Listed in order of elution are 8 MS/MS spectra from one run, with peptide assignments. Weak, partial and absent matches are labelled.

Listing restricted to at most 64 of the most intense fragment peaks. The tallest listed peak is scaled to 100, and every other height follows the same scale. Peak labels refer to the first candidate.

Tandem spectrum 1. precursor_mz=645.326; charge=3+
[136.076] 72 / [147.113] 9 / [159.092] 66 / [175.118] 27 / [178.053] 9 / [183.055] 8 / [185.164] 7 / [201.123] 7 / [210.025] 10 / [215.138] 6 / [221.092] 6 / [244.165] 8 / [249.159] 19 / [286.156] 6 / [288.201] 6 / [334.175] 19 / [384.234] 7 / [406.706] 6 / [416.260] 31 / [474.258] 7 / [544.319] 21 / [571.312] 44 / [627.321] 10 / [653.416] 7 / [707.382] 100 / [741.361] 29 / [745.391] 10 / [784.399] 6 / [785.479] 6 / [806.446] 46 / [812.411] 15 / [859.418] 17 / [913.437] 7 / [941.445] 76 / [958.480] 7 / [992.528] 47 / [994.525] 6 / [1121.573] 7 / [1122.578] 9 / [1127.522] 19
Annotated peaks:
175.118: y1
288.201: y2
416.260: y4
544.319: y5
707.382: y6
806.446: y7
992.528: y8
1121.573: y9
384.234: b3
627.321: b5
741.361: b6
406.706: b7^2+
941.445: b8
1127.522: b9
286.156: internal-WV
136.076: imm. Y
159.092: imm. W
1122.578: y9 13C
Sequences that fit:
  RNLQ(+0.98)NNAEWVYQGAIR as its M+1 isotope | 0.90

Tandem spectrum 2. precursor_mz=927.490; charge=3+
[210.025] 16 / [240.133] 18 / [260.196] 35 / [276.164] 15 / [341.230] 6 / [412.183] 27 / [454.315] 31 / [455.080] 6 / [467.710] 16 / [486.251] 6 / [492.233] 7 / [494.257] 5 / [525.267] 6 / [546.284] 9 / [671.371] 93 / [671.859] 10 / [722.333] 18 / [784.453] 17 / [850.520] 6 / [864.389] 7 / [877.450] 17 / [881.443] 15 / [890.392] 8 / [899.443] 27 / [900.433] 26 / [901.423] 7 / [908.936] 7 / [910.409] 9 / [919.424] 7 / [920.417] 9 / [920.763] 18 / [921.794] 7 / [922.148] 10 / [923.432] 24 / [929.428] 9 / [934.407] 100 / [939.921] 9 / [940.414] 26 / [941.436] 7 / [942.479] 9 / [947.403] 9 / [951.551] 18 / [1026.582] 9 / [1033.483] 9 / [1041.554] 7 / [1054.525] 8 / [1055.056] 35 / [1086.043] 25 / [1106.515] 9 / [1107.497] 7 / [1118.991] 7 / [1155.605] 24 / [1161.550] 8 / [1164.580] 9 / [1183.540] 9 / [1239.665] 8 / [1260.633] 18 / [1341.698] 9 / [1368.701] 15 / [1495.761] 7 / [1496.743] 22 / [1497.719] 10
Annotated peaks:
260.196: y2
671.371: y6
784.453: y7
1026.582: y9
1155.605: y10
341.230: b3
454.315: b4
850.520: b8
951.551: b9
1239.665: b11
1368.701: b12
1496.743: b13
877.450: b15^2+
1055.056: b18^2+
1260.633: b22^2+
486.251: y4-17
412.183: internal-PAQD
525.267: internal-PAQDI
Sequences that fit:
  ALRLPPTTTC(+57.02)QQ(+0.98)QKEELLPAQDIK as its M+1 isotope | 0.70
  ALRLPPTTTC(+57.02)QQQ(+0.98)KEELLPAQDIK as its M+1 isotope | 0.15

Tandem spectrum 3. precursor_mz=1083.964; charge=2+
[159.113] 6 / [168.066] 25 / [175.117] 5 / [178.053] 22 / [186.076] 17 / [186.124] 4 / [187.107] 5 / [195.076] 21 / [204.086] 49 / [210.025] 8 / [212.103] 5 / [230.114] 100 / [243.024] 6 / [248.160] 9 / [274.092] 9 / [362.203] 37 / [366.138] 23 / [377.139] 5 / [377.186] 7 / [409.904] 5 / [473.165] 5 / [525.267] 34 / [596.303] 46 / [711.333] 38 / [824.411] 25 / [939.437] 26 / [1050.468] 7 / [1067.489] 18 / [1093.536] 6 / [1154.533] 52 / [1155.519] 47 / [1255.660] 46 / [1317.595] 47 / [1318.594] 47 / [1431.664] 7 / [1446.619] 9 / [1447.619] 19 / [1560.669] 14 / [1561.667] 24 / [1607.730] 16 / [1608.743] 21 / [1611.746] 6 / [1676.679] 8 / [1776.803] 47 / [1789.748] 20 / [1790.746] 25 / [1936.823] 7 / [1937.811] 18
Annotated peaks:
248.160: y2
362.203: y3
525.267: y4
596.303: y5
711.333: y6
824.411: y7
939.437: y8
1067.489: y9
1154.533: y10
1317.595: y11
1446.619: y12
1561.667: y13
1676.679: y14
1790.746: y15
1937.811: y16
230.114: b2
377.186: b3
1050.468: y9-17
212.103: b2-18
1318.594: y11 13C
Sequences that fit:
  TQFNN(+0.98)N(+0.98)EYSQDLDAYNTK | 0.35
  TQFNNN(+0.98)EYSQDLDAYNTK as its M+1 isotope | 0.25
  TQFNN(+0.98)NEYSQDLDAYNTK as its M+1 isotope | 0.10
  TQFN(+0.98)NN(+0.98)EYSQDLDAYNTK | 0.10

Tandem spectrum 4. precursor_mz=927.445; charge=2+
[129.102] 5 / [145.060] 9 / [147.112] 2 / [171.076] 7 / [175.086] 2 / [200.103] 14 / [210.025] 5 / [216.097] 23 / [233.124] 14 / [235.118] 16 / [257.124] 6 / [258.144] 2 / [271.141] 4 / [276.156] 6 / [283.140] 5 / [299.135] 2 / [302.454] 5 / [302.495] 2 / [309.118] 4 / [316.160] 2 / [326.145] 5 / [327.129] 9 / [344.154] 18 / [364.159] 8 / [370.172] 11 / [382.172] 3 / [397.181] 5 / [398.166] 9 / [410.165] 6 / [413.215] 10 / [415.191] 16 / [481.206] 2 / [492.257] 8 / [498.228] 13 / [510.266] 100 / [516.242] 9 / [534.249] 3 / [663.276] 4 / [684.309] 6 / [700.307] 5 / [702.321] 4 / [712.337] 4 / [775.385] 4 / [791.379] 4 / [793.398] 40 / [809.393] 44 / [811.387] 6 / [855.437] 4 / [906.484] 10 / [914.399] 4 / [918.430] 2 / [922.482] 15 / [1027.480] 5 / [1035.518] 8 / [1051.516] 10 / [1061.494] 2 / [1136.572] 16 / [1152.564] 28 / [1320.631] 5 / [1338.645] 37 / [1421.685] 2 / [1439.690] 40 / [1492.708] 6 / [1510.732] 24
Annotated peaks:
147.112: y1
276.156: y2
413.215: y3
510.266: y4
712.337: y5
809.393: y6
922.482: y7
1051.516: y8
1152.564: y9
1338.645: y10
1439.690: y11
1510.732: y12
145.060: b2
216.097: b3
344.154: b4
415.191: b5
516.242: b6
702.321: b7
129.102: y1-18
258.144: y2-18
492.257: y4-18
791.379: y6-18
1320.631: y10-18
1421.685: y11-18
1492.708: y12-18
811.387: y13-17^2+
326.145: b4-18
327.129: b4-17
397.181: b5-18
398.166: b5-17
498.228: b6-18
684.309: b7-18
914.399: b9-18
1027.480: b10-18
316.160: a4
918.430: prec-18^2+
200.103: internal-AQ
235.118: internal-PH
257.124: internal-GAQ
271.141: internal-AQA
364.159: internal-PHE
Sequences that fit:
  SGAQATWTELPW(+15.99)PHEK | 0.75

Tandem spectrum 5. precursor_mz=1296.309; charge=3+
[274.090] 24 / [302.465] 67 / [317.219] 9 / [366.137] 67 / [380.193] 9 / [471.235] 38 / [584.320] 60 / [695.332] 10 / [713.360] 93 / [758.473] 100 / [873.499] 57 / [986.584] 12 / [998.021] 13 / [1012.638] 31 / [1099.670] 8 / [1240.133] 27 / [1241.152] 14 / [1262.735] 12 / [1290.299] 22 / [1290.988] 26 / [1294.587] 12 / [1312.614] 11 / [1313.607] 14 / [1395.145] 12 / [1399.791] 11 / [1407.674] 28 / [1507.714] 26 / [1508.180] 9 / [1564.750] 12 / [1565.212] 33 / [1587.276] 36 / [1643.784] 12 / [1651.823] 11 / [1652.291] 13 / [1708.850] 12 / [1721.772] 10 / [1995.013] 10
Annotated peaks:
317.219: y3
758.473: y8
873.499: y9
986.584: y10
1099.670: y11
1262.735: y12
1399.791: y13
1240.133: y23^2+
1587.276: y29^2+
1651.823: y30^2+
471.235: b4
584.320: b5
713.360: b6
1294.587: b11
1407.674: b12
1721.772: b15
1312.614: b23^2+
1564.750: b27^2+
695.332: b12-18^2+
1290.299: prec-17^3+
380.193: internal-HLE
Sequences that fit:
  SFVHLEPMSHELPC(+57.02)GHTQTVQAHYILN(+0.98)GGTLLGLK as its M+1 isotope | 0.80

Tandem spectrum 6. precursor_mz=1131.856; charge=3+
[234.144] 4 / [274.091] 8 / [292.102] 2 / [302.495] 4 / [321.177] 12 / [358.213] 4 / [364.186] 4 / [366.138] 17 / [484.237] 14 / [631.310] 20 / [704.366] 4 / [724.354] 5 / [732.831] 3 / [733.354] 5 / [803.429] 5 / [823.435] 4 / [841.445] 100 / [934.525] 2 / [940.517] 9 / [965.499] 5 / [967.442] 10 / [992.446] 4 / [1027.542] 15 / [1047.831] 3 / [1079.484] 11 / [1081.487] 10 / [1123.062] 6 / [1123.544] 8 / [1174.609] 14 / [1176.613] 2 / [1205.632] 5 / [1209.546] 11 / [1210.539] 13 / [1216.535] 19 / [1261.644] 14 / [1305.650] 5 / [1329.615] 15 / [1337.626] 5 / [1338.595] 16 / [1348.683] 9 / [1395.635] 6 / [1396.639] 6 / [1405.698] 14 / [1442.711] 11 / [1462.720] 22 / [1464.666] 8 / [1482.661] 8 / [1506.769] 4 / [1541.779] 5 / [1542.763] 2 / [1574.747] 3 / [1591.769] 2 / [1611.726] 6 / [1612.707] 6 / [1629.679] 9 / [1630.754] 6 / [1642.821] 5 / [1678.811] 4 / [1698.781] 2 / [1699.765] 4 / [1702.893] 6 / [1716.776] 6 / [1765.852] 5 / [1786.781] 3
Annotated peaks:
234.144: y2
321.177: y3
484.237: y4
631.310: y5
841.445: y7
940.517: y8
1027.542: y9
1174.609: y10
1261.644: y11
1348.683: y12
1405.698: y13
1462.720: y14
724.354: b7
967.442: b9
1081.487: b10
1209.546: b11
1338.595: b12
1395.635: b13
1482.661: b14
1716.776: b16
364.186: y6-17^2+
823.435: y7-18
1630.754: y31-18^2+
732.831: b14-18^2+
1611.726: b15-18
1612.707: b15-17
1786.781: b17-17
358.213: internal-PIF
1210.539: b11 13C
1396.639: b13 13C
Sequences that fit:
  DLTSLGHNENQQ(+0.98)GSFSSQGGSSFSVPIFYSSK | 0.50
  DLTSLGHNENQ(+0.98)QGSFSSQGGSSFSVPIFYSSK | 0.30
  DLTSLGHNENQQGSFSSQ(+0.98)GGSSFSVPIFYSSK | 0.15
The peaks do not settle the modification site.

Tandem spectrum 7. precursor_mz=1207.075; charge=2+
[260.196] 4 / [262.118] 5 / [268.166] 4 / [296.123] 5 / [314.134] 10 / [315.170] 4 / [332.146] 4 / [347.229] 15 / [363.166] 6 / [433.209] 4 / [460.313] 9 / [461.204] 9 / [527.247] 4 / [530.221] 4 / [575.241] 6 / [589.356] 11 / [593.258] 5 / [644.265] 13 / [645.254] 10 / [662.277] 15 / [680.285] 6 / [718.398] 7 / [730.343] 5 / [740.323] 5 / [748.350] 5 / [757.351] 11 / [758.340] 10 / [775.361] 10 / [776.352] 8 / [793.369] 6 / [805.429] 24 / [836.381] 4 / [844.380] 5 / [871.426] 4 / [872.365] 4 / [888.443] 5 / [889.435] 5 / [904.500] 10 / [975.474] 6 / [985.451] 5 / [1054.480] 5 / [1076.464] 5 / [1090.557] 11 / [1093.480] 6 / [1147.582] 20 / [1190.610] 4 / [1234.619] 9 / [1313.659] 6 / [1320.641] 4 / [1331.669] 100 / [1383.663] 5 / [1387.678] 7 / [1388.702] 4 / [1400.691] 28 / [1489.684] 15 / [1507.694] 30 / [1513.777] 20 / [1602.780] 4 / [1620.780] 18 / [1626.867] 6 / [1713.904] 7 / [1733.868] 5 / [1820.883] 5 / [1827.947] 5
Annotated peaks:
260.196: y2
347.229: y3
460.313: y4
589.356: y5
718.398: y6
805.429: y7
904.500: y8
1090.557: y10
1147.582: y11
1234.619: y12
1507.694: y14
1620.780: y15
1733.868: y16
1820.883: y17
332.146: b3
593.258: b5
680.285: b6
793.369: b7
1489.684: y14-18
1602.780: y15-18
314.134: b3-18
461.204: b4-18
575.241: b5-18
662.277: b6-18
775.361: b7-18
776.352: b7-17
888.443: b8-18
889.435: b8-17
262.118: internal-FN
363.166: internal-TFN
Sequences that fit:
  ETTFNSLLC(+57.02)P(+15.99)SGGEVSEELSLK | 0.75

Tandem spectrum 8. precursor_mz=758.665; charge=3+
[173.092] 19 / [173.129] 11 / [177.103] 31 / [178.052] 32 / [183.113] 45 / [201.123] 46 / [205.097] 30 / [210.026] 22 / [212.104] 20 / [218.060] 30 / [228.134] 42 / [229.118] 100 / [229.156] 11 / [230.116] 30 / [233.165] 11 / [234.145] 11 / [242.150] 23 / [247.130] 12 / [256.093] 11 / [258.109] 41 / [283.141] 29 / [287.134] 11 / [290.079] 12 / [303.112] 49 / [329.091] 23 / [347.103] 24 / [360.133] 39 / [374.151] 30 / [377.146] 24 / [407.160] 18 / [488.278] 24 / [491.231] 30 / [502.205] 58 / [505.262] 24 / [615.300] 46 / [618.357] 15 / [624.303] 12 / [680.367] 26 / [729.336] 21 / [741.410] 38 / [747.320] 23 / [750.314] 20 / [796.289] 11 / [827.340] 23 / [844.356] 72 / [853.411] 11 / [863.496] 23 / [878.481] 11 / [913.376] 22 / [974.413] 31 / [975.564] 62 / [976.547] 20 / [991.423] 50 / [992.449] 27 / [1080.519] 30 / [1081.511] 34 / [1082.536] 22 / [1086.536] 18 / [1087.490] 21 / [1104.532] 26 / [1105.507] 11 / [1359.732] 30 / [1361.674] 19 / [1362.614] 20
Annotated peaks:
247.130: y2
407.160: y3
750.314: y7
913.376: y8
303.112: b3
374.151: b4
502.205: b5
615.300: b6
729.336: b7
844.356: b8
991.423: b9
1104.532: b10
229.118: y2-18
827.340: b8-17
974.413: b9-17
1087.490: b10-17
287.134: internal-GTQ
347.103: internal-GC(+57.02)Q(+0.98)
360.133: internal-C(+57.02)AQ
377.146: internal-NDF
Sequences that fit:
  AAC(+57.02)AQLNDFLQEYGTQGC(+57.02)Q(+0.98)V | 0.95

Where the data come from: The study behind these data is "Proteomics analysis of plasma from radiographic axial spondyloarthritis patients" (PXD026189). Sampled organism(s): Homo sapiens. Sample details: material: depleted plasma; treatment: adalimumab; clinical group: axial spondyloarthritis, non-responder. For digestion, trypsin was used. Source instrument: Q Exactive HF.